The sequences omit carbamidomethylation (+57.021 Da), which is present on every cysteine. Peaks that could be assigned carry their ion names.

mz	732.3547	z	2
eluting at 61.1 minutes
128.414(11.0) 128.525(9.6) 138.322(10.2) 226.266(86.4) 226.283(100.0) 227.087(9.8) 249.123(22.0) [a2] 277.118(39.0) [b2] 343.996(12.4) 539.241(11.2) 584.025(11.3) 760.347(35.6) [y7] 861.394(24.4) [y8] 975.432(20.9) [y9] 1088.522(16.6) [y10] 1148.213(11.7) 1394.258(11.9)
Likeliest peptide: EFVINTPNDEASK (confidence 90%)
PTMs: none
Elemental formula: C63H98N16O24
Calculated mass: 1462.6940 Da
Share of listed intensity explained: 36%
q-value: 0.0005
From protein: Acyl-coenzyme A oxidase (CHLRE_16g687350v5, A0A2K3CUM5)
Residues: 180-192
Species: Chlamydomonas reinhardtii
Precursor neutral mass: 1462.695 Da
Order taken from the database: E1-F2, P7-K13

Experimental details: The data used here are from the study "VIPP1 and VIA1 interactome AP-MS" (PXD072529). Organisms in this study: Synechocystis sp. PCC 6803 and Chlamydomonas reinhardtii. The study identifies interaction partners of the chloroplast protein VIA1 and the thylakoid remodelling factor VIPP1, using FLAG and anti-VIPP1 co-immunoprecipitation with mass spectrometry in Chlamydomonas reinhardtii under standard and high light, in wild type and via1 backgrounds, with bead-only or untagged controls. A FLAG IP of a tagged VIA1 ortholog in Synechocystis sp. PCC 6803 tests conservation. Digitonin lysis, anti-VIPP1 (Protein A Dynabeads) or anti-FLAG M2 immunoprecipitation, SDS-PAGE, in-gel reduction, alkylation and trypsin digestion; nano-LC C18 with Orbitrap Exploris 480 FAIMS DDA or Orbitrap Astral DIA. Recorded for this sample: extract: co-immunoprecipitation eluate, in-gel trypsin digest. The protease used was trypsin. Fragmentation used: HCD.